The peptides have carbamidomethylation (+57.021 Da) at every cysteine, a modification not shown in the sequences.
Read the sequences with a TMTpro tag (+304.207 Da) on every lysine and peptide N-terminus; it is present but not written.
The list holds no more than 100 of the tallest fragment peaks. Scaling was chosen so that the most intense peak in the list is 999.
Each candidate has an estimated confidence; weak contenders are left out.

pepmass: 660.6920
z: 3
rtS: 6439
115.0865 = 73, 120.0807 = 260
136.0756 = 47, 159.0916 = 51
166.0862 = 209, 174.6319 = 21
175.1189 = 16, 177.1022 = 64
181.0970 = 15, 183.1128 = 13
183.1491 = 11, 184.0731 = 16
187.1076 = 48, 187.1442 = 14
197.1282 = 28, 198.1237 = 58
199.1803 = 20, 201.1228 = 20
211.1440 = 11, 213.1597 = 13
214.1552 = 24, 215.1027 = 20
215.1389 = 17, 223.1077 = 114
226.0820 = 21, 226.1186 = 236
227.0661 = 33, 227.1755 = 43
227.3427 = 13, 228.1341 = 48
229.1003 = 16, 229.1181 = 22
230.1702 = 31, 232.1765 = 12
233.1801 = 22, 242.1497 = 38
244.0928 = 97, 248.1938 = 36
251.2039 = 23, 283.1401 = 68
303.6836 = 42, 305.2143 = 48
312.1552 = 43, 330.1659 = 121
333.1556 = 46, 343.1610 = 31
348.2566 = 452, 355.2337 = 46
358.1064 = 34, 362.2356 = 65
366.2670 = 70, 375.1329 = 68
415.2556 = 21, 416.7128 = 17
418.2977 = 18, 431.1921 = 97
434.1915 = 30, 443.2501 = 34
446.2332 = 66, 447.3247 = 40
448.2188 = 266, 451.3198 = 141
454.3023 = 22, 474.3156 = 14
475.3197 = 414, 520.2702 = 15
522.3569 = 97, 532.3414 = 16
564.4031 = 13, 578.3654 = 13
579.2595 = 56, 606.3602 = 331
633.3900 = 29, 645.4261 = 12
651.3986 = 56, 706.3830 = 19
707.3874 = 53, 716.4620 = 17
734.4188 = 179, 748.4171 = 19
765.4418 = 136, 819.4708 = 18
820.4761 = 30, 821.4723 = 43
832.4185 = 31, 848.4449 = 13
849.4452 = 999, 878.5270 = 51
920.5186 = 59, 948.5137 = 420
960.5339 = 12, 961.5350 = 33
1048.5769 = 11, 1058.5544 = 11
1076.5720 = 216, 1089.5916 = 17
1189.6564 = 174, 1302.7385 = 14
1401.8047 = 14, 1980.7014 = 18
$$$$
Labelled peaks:
166.09: y1+ +F
223.11: y2+ +G
448.22: y4+ +PQ
579.26: y5+ +M
362.24: b1+ +G
475.32: b2+ +I
606.36: b3+ +M
734.42: b4+ +Q
849.45: b5+ +D
948.51: b6+ +V
1076.57: b7+ +Q
1189.66: b8+ +L
1302.74: b9+ +L
1401.80: b10+ +V
333.16: y3-H2O+
431.19: y4-NH3+
832.42: b5-NH3+
1058.55: b7-H2O+
447.32: a2+
578.37: a3+
920.52: a6+
1048.58: a7+
187.11: int(DV-CO)
198.12: int(PQ-CO)
199.18: int(LL-CO)
213.16: int(LV)
214.16: int(QL-CO)
215.10: int(DV)
226.12: int(PQ)
227.18: int(LL)
228.13: int(VQ)
229.10: int(MP)
242.15: int(QL)
244.09: int(QD)
283.14: int(PQG)
343.16: int(QDV)
355.23: int(QLL)
375.13: int(MQD)
454.30: int(VQLL)
120.08: immonium F
305.21: tag ion
Match: GIMQDVQLLVMPQGF
Confidence: very high
Chemical formula: C83[13C]7H147N19[15N]2O24S2 | Calculated monoisotopic mass: 1979.0545 Da | Order taken from the database: P12-Q13

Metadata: Organism: Rattus norvegicus. Conditions of this sample: material: hippocampus; time: aged (70 weeks old at start); tmt mix: ethanol gavage and water gavage rats; fraction: 11. Proteins were subjected to digestion with trypsin. The instrument in this experiment was Q Exactive HF.